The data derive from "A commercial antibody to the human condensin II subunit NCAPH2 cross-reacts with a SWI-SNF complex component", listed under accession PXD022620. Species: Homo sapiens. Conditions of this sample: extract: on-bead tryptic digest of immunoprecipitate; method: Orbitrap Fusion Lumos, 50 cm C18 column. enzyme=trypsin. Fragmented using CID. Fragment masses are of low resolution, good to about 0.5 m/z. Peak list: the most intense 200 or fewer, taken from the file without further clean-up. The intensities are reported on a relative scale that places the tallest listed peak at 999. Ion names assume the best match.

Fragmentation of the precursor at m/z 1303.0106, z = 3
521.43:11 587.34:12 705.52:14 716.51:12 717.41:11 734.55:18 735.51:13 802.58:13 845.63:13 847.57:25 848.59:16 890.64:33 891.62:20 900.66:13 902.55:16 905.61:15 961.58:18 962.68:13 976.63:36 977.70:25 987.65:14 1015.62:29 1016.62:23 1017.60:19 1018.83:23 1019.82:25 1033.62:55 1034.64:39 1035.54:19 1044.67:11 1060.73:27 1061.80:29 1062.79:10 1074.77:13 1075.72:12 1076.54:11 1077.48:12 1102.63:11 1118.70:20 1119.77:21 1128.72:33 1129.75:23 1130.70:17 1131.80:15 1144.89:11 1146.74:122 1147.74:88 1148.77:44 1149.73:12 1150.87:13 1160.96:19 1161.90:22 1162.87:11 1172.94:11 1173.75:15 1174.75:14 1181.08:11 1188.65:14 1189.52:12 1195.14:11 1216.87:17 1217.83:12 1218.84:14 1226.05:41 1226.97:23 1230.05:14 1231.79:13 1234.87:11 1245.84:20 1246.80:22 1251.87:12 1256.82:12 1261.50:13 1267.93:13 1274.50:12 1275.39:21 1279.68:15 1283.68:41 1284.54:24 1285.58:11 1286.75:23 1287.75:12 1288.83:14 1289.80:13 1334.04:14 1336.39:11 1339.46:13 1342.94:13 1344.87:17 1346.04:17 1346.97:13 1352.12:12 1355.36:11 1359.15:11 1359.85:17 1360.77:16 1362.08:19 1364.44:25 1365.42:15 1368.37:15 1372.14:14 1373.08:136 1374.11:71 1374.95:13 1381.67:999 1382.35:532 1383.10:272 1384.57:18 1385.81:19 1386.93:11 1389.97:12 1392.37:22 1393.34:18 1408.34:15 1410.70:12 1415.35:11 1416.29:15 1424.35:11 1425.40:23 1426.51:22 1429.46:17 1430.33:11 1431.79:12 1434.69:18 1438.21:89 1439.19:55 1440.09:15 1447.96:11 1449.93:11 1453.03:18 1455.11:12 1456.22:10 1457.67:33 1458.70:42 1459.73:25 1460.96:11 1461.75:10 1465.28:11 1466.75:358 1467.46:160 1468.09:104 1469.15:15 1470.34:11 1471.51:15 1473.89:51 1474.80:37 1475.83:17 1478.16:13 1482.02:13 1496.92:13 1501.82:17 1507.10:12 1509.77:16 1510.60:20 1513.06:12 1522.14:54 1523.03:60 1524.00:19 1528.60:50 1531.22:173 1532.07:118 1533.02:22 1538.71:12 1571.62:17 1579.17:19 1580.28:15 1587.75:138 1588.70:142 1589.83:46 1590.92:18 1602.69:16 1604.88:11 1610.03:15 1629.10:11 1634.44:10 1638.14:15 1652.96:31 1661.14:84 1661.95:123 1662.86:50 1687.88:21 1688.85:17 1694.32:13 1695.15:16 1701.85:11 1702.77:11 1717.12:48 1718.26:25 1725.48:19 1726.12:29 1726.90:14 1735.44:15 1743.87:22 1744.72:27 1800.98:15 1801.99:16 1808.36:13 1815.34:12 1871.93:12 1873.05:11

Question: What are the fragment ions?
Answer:
| m/z | ion |
|---|---|
| 890.64 | y8 |
| 1060.73 | y10 +GL |
| 1473.89 | y14 |
| 1687.88 | y16 +VD |
| 1381.67 | y26^2+ |
| 1438.21 | y27^2+ +I |
| 1466.75 | y28^2+ +G |
| 1531.22 | y29^2+ +E |
| 1587.75 | y30^2+ +L |
| 1661.14 | y31^2+ +F |
| 847.57 | b7 |
| 976.63 | b8 +E |
| 1033.62 | b9 +G |
| 1146.74 | b10 +I |
| 1015.62 | b9-H2O |
| 1128.72 | b10-H2O |
| 848.59 | b7 isotope |
| 891.62 | y8 isotope |
| 977.70 | b8 isotope |
| 1034.64 | b9 isotope |
| 1147.74 | b10 isotope |
| 1474.80 | y14 isotope |
| 1688.85 | y16 isotope |

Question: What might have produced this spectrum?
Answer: MDVLQFLEGIPVDENAVHVLVDNNGQGLGQALVQFK
How sure: high, 99%

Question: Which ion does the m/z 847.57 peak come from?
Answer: mz=847.57; ion=b7; description=the first 7 residues (MDVLQFL), charge 1+